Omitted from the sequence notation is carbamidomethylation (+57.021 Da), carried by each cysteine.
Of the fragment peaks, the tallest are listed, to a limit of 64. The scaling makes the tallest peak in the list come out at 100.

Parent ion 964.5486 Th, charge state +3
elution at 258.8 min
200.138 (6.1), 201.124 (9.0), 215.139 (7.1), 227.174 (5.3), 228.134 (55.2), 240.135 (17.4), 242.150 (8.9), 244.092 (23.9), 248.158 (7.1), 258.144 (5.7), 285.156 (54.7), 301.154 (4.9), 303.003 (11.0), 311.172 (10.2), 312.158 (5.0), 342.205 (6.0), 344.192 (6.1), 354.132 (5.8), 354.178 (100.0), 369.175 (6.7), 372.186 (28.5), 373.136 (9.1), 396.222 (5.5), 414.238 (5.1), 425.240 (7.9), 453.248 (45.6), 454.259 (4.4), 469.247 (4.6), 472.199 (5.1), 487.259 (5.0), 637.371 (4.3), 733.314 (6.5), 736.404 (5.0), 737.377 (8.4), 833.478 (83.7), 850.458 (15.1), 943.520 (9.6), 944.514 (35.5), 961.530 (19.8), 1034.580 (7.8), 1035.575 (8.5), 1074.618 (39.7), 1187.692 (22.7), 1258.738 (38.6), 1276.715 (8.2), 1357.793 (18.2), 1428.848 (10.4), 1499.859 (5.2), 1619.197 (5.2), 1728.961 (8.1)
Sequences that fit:
1. [Carbamyl]-ALGSVGPVDLLVNNAAVALLQPFLEVTK (90%)
Modified residues: carbamylation on the N-terminus | Molecular formula: C132H219N33O39 | Precursor mass error: +2.5 ppm | Order taken from the database: A1-L2, V5-N14, P22-V26, T27-K28
Matched peaks: a2 (200.138), int VT (201.124), int LL (227.174), b2 (228.134), int LGS-H2O (240.135), int LQ (242.150), y2 (248.158), int LGS (258.144), b3 (285.156), a4 (344.192), b4-H2O (354.178), int GPVD (369.175), b4 (372.186), int PVDL (425.240), b5-H2O (453.248), y7 (833.478), y8-H2O (943.520), y8-NH3 (944.514), y8 (961.530), y9 (1074.618), y10 (1187.692), y11 (1258.738), y12 (1357.793), y13 (1428.848), y14 (1499.859)

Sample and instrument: The sample is from Homo sapiens. The proteins underwent trypsin digestion. Tandem mass spectra were obtained by HCD.